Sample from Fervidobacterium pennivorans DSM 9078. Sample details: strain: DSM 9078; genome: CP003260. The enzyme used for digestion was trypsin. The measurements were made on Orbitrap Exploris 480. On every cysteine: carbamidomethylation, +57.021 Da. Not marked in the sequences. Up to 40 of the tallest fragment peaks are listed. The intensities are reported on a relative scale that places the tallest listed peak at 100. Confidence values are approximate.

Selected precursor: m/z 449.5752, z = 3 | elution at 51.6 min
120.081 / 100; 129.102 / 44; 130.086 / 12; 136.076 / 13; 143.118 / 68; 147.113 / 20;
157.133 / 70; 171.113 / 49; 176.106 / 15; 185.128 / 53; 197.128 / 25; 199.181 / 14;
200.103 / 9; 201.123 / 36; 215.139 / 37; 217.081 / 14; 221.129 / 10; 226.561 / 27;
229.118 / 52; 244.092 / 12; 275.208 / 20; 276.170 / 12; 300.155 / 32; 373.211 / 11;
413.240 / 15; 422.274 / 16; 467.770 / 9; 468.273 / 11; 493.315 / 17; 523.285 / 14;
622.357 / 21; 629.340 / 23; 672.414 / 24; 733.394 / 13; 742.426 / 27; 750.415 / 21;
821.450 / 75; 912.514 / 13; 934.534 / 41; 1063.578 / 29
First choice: FTDAGLLYYRK 0.85; alternatively another sequence or form 0.15
Chemical formula: C64H95N15O17; Precursor error: +0.5 ppm; Explained intensity: 23%; Taxon: Fervidobacterium pennivorans; Measured neutral mass: 1345.704 Da; Order taken from the database: F1-A4, G5-L6, Y8-R10
Explained peaks:
imm. F	120.081
y1-H2O	129.102
y1-NH3	130.086
imm. Y	136.076
y1	147.113
a2	221.129
y4	629.340
y5	742.426
y7	912.514